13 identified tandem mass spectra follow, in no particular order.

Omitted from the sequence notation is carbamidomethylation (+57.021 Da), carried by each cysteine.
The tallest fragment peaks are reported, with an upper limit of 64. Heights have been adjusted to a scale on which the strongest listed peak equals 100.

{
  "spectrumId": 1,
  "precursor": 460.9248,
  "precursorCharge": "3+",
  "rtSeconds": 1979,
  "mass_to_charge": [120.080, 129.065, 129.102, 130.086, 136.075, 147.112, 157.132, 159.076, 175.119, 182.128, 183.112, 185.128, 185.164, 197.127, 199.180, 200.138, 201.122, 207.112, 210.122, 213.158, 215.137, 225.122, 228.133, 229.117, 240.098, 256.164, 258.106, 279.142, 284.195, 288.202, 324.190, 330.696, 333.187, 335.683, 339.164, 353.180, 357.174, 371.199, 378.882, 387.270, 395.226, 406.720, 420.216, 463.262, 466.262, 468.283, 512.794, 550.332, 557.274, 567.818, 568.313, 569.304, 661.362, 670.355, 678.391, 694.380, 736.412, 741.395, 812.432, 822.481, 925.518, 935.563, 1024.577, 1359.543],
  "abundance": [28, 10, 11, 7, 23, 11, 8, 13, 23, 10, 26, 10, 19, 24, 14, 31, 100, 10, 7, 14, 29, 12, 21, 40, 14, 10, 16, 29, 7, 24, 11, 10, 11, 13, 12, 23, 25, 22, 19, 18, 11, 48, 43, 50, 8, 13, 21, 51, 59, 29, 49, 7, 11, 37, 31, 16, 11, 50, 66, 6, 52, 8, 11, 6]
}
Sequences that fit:
#1 VEQVLAALHSASR | almost certain, 99%
Share of listed intensity explained: 66%; Bond coverage: 10 of 12
Fragment annotation: 157.13 int(LA-CO) | 159.08 int(SA) | 175.12 y1 | 185.13 int(LA) | 185.16 int(VL-CO) | 200.14 int(QV-CO) | 201.12 a2 | 213.16 int(VL) | 228.13 int(QV) | 229.12 b2 | 240.10 int(EQ-H2O) | 256.16 int(LAA) | 258.11 int(EQ) | 279.14 y5(2+) | 284.20 int(VLA) | 333.19 y3 | 335.68 y6(2+) | 339.16 b3-H2O | 357.17 b3 | 371.20 y7(2+) | 406.72 y8(2+) | 420.22 y4 | 463.26 y9(2+) | 512.79 y10(2+) | 557.27 y5 | 567.82 y11-H2O(2+) | 568.31 y11-NH3(2+) | 670.36 y6 | 694.38 b7-NH3 | 741.40 y7 | 812.43 y8 | 925.52 y9 | 1024.58 y10

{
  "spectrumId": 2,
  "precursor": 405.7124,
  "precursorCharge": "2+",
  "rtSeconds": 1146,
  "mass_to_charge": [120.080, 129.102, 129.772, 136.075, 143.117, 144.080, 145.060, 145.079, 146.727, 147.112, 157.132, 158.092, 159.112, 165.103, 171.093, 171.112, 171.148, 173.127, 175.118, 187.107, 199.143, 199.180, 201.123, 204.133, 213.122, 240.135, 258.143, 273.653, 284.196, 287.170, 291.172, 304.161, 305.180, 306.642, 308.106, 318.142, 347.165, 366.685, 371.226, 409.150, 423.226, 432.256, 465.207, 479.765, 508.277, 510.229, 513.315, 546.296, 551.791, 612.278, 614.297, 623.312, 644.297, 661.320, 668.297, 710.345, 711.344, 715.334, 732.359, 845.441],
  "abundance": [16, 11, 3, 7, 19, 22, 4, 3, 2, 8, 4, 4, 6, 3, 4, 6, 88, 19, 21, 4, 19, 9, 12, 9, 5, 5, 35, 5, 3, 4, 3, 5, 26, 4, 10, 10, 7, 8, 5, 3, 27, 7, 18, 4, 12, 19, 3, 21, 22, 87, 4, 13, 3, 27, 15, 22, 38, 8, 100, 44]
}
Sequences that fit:
#1 VVFCTGK | almost certain, 99%
Share of listed intensity explained: 36%; Bond coverage: 6 of 6
Fragment annotation: 120.08 imm(F) | 129.10 y1-H2O | 147.11 y1 | 171.15 a2 | 187.11 y2-NH3 | 199.14 b2 | 204.13 y2 | 287.17 y3-H2O | 305.18 y3 | 306.64 y5(2+) | 409.15 int(FCT) | 465.21 y4 | 612.28 y5 | 711.34 y6

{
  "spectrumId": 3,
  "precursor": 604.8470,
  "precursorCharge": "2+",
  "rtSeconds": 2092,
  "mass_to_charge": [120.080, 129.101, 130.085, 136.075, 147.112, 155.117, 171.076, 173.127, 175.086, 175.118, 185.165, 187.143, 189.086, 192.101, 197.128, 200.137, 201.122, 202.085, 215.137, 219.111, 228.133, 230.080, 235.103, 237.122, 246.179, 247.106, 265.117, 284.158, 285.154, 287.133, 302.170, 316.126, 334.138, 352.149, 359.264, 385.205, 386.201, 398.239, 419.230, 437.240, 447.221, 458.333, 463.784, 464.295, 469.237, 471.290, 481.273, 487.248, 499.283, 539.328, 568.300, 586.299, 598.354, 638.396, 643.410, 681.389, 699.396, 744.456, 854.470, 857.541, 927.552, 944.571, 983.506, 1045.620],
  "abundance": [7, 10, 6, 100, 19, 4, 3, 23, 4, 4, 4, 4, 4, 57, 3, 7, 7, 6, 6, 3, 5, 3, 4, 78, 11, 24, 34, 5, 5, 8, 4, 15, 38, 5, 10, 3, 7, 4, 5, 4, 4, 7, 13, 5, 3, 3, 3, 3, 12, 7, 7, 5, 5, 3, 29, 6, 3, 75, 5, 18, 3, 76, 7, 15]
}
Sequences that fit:
#1 YTSITGQVLVK | almost certain, 99%
Share of listed intensity explained: 77%; Bond coverage: 9 of 10
Fragment annotation: 129.10 y1-H2O | 130.09 y1-NH3 | 136.08 imm(Y) | 147.11 y1 | 171.08 int(TS-H2O) | 173.13 int(SI-CO) | 187.14 int(IT-CO) | 189.09 int(TS) | 197.13 int(IT-H2O) | 200.14 int(QV-CO) | 201.12 int(SI) | 215.14 int(IT) | 228.13 int(QV) | 237.12 a2 | 246.18 y2 | 247.11 b2-H2O | 265.12 b2 | 284.16 int(TSI-H2O) | 285.15 int(GQV) | 287.13 int(TGQ) | 302.17 int(TSI) | 334.14 b3-H2O | 352.15 b3 | 359.26 y3 | 386.20 int(TGQV) | 398.24 int(GQVL) | 447.22 b4-H2O | 458.33 y4 | 463.78 y9-H2O(2+) | 643.41 y6 | 744.46 y7 | 857.54 y8 | 927.55 y9-NH3 | 944.57 y9 | 1045.62 y10

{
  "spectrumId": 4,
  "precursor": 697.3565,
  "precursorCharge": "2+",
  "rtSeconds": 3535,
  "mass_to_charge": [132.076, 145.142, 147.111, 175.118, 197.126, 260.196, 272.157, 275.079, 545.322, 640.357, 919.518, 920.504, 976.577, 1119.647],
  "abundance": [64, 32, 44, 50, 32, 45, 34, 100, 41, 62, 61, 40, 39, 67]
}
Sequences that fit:
#1 NCSLNLFGDLIK | highly likely, 90%
Share of listed intensity explained: 50%; Bond coverage: 5 of 11
Fragment annotation: 147.11 y1 | 260.20 y2 | 275.08 b2 | 545.32 y5 | 919.52 y8 | 1119.65 y10

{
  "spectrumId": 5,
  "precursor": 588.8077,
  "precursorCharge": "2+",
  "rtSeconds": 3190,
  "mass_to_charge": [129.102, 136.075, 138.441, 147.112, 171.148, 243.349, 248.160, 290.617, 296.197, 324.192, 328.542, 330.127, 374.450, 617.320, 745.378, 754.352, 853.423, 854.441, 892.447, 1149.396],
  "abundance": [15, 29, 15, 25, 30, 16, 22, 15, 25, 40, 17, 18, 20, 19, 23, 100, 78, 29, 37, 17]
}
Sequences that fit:
#1 (-17.03)-QLVVDDYLTK | highly likely, 90%
Share of listed intensity explained: 60%; Bond coverage: 4 of 9
Fragment annotation: 129.10 y1-H2O | 136.08 imm(Y) | 147.11 y1 | 248.16 y2 | 296.20 a3 | 324.19 b3 | 330.13 int(VDD) | 754.35 y6 | 853.42 y7

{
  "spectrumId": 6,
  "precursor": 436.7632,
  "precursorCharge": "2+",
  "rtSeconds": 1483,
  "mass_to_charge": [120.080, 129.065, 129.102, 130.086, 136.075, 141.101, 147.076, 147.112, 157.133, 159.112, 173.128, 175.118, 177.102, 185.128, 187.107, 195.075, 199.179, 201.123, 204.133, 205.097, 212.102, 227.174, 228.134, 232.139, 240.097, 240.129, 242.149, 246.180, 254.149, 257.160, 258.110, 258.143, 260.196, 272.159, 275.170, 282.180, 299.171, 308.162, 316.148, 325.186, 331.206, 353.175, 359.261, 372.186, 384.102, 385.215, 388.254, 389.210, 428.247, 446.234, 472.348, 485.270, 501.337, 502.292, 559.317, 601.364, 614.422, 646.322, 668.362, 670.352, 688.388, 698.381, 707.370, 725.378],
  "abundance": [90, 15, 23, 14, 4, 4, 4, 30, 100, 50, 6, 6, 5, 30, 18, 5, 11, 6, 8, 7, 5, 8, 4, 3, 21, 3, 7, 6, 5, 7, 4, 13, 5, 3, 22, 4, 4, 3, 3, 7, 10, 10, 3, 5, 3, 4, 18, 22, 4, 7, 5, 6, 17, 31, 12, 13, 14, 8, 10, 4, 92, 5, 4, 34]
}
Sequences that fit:
#1 ALSVINAGK | almost certain, 99%
Share of listed intensity explained: 43%; Bond coverage: 7 of 8
Fragment annotation: 129.07 int(AG) | 129.10 y1-H2O | 130.09 y1-NH3 | 147.11 y1 | 157.13 a2 | 173.13 int(LS-CO) | 185.13 b2 | 187.11 y2-NH3 | 201.12 int(LS) | 204.13 y2 | 228.13 int(IN) | 254.15 b3-H2O | 257.16 y3-H2O | 258.14 y3-NH3 | 272.16 b3 | 275.17 y3 | 299.17 int(INA) | 372.19 y4-NH3 | 389.21 y4 | 428.25 p-NH3(2+) | 485.27 y5-NH3 | 502.29 y5 | 601.36 y6

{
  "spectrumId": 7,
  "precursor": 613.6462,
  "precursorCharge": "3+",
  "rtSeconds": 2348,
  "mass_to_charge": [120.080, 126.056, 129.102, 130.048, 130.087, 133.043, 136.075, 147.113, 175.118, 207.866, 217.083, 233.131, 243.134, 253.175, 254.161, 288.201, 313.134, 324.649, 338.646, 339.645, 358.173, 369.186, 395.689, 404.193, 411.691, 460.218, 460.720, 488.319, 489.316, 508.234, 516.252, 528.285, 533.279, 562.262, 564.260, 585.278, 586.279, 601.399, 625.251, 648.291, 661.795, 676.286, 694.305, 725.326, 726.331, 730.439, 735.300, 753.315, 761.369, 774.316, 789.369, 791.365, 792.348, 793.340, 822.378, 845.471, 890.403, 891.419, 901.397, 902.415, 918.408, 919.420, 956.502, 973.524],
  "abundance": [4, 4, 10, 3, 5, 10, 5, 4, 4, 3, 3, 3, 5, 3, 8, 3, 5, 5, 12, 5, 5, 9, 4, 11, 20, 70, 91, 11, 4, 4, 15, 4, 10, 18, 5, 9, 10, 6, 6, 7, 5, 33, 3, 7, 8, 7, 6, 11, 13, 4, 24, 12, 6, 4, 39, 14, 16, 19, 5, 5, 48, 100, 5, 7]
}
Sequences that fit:
#1 EHTEQQLQDEITVLR | highly likely, 90%
Share of listed intensity explained: 10%; Bond coverage: 9 of 14
Fragment annotation: 175.12 y1 | 288.20 y2 | 313.13 b5(2+) | 488.32 y4 | 601.40 y5 | 625.25 b5 | 730.44 y6 | 735.30 b6-H2O | 753.32 b6 | 845.47 y7 | 956.50 y8-NH3 | 973.52 y8

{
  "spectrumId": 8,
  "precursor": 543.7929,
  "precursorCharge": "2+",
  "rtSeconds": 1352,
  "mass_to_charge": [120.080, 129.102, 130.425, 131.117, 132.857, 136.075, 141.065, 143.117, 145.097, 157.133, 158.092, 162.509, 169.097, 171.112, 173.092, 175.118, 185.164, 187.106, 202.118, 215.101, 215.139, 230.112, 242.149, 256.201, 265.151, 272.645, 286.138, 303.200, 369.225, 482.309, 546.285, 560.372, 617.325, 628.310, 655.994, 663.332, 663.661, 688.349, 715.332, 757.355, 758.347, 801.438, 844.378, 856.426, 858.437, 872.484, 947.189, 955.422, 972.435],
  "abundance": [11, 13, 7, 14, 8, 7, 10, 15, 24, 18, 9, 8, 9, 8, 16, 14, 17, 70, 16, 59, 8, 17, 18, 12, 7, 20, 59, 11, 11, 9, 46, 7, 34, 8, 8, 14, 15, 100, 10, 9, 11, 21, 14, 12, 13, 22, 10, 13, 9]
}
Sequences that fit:
#1 DVAIAAPTGSGK | highly likely, 90%
Share of listed intensity explained: 50%; Bond coverage: 5 of 11
Fragment annotation: 129.10 y1-H2O | 143.12 int(VA-CO) | 169.10 int(AP) | 171.11 int(VA) | 187.11 a2 | 215.10 b2 | 286.14 b3 | 546.29 y6 | 617.33 y7 | 688.35 y8 | 801.44 y9 | 872.48 y10

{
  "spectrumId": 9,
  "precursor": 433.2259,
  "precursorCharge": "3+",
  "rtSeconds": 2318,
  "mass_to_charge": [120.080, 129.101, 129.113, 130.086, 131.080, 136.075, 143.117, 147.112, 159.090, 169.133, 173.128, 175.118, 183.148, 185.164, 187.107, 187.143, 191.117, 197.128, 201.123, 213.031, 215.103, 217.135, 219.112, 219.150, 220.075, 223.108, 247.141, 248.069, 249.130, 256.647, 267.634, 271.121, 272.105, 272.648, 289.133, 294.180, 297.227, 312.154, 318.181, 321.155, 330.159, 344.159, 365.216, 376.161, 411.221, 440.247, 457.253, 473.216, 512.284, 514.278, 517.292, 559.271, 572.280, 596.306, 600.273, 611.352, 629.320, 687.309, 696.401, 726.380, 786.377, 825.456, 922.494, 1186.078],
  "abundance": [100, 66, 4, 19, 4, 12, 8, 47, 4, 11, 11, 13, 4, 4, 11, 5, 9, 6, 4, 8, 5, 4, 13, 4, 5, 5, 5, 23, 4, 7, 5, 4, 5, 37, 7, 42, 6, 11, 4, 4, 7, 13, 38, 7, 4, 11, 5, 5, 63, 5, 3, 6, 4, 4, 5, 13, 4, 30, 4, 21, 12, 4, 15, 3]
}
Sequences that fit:
#1 SCKPVDVFAFK | almost certain, 99%
Share of listed intensity explained: 76%; Bond coverage: 9 of 10
Fragment annotation: 120.08 imm(F) | 129.10 y1-H2O | 130.09 y1-NH3 | 147.11 y1 | 169.13 int(PV-CO) | 187.11 int(VD-CO) | 191.12 int(FA-CO) | 197.13 int(PV) | 215.10 int(VD) | 219.11 int(FA) | 219.15 int(VF-CO) | 220.08 a2 | 247.14 int(VF) | 248.07 b2 | 256.65 y4(2+) | 289.13 int(CK) | 294.18 y2 | 312.15 int(PVD) | 318.18 int(VFA) | 344.16 b6(2+) | 365.22 y3 | 376.16 b3 | 411.22 int(PVDV) | 440.25 int(KPVD) | 473.22 b4 | 512.28 y4 | 517.29 y9-NH3(2+) | 572.28 b5 | 611.35 y5 | 687.31 b6 | 726.38 y6 | 786.38 b7 | 922.49 y8

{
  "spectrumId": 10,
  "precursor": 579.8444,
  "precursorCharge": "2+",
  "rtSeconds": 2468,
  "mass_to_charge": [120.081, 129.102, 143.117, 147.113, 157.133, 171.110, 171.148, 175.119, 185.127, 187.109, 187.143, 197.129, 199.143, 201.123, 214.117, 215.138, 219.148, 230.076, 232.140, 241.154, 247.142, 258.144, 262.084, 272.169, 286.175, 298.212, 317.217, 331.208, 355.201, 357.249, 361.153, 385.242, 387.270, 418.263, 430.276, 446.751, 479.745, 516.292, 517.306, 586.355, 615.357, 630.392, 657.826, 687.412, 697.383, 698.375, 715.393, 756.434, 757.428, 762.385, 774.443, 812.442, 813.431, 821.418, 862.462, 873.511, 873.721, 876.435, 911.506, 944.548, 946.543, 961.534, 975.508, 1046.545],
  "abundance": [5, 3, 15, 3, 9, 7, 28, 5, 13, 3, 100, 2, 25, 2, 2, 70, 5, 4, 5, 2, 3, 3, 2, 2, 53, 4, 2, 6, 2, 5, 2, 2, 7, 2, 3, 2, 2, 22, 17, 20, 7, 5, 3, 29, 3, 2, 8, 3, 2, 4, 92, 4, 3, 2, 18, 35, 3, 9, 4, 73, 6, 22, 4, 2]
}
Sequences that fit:
#1 TLAVSGLSVVGR | almost certain, 99%
Share of listed intensity explained: 75%; Bond coverage: 10 of 11
Fragment annotation: 143.12 int(AV-CO) | 157.13 int(LA-CO) | 171.11 int(AV) | 171.15 int(VV-CO) | 175.12 y1 | 185.13 int(LA) | 187.14 a2 | 197.13 b2-H2O | 199.14 int(VV) | 201.12 int(LS) | 215.14 b2 | 232.14 y2 | 258.14 int(AVS) | 286.18 b3 | 331.21 y3 | 357.25 a4 | 385.24 b4 | 430.28 y4 | 517.31 y5 | 630.39 y6 | 687.41 y7 | 756.43 y8-H2O | 774.44 y8 | 873.51 y9 | 944.55 y10

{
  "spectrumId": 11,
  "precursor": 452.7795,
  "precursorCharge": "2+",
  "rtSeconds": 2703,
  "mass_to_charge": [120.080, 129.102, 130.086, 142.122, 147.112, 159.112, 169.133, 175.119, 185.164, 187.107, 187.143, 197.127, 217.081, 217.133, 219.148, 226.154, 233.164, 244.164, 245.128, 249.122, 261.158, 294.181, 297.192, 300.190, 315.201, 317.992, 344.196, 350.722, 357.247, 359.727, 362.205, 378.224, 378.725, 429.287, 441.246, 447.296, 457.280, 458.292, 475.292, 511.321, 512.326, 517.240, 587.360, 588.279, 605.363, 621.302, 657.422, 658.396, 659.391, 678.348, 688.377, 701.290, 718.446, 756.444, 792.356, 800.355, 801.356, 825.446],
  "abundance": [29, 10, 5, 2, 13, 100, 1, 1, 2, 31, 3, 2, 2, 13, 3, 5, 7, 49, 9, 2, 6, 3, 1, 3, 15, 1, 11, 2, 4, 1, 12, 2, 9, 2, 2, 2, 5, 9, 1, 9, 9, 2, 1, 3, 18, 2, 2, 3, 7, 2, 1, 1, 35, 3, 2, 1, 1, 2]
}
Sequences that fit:
#1 SVLFTIPK | almost certain, 99%
Share of listed intensity explained: 73%; Bond coverage: 6 of 7
Fragment annotation: 120.08 imm(F) | 129.10 y1-H2O | 130.09 y1-NH3 | 147.11 y1 | 159.11 a2 | 187.11 b2 | 226.15 y2-H2O | 233.16 int(LF-CO) | 244.16 y2 | 249.12 int(FT) | 261.16 int(LF) | 294.18 y5-H2O(2+) | 300.19 b3 | 344.20 int(LFT-H2O) | 350.72 y6-H2O(2+) | 357.25 y3 | 359.73 y6(2+) | 362.21 int(LFT) | 458.29 y4 | 475.29 int(LFTI) | 605.36 y5 | 718.45 y6

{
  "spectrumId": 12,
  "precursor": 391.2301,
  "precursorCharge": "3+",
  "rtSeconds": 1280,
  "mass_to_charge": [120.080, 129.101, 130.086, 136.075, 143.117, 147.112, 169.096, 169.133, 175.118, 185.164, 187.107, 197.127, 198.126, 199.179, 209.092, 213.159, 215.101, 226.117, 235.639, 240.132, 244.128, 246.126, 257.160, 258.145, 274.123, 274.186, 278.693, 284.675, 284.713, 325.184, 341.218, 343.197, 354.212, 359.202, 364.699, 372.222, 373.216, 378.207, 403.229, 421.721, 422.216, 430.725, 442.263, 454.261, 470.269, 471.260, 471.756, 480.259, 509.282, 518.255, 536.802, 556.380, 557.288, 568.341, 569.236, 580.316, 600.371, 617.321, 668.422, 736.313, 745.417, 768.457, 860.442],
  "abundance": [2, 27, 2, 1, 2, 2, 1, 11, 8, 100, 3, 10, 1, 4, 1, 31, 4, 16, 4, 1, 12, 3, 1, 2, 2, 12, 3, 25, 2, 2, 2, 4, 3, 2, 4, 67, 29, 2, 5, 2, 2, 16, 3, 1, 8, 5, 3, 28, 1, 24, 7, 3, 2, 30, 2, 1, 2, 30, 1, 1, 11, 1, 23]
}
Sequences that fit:
#1 VIVDKVDEVR | highly likely, 90%
Share of listed intensity explained: 53%; Bond coverage: 9 of 9
Fragment annotation: 175.12 y1 | 185.16 a2 | 187.11 int(VD-CO) | 213.16 b2 | 215.10 int(VD) | 244.13 int(DK) | 257.16 y2-NH3 | 274.19 y2 | 343.20 int(VDK) | 364.70 y6-NH3(2+) | 403.23 y3 | 421.72 y7-H2O(2+) | 422.22 y7-NH3(2+) | 430.73 y7(2+) | 442.26 int(VDKV) | 480.26 y8(2+) | 518.26 y4 | 536.80 y9(2+) | 617.32 y5 | 745.42 y6 | 860.44 y7

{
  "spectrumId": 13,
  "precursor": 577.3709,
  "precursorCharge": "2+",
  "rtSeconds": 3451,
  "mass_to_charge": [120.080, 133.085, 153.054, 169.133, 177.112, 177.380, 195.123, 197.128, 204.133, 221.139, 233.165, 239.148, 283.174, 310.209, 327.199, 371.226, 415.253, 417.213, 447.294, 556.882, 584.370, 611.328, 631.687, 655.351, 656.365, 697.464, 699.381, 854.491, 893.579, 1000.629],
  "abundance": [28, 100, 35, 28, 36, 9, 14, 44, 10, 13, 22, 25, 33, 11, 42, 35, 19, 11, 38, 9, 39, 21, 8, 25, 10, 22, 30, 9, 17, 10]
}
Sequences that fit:
#1 FLPVIPAVIGK | highly likely, 90%
Share of listed intensity explained: 25%; Bond coverage: 4 of 10
Fragment annotation: 120.08 imm(F) | 204.13 y2 | 233.17 a2 | 310.21 int(LPV) | 447.29 y9(2+) | 584.37 y6 | 697.46 y7 | 893.58 y9

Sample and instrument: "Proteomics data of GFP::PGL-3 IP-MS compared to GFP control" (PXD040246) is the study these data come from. Organism: Caenorhabditis elegans. Experimental condition: material: embryos; treatment: heat stress (26 °C); extract: GFP-Trap immunoprecipitation. Digestion was done with trypsin. Note that the data were acquired on Orbitrap Exploris 480 with HCD fragmentation.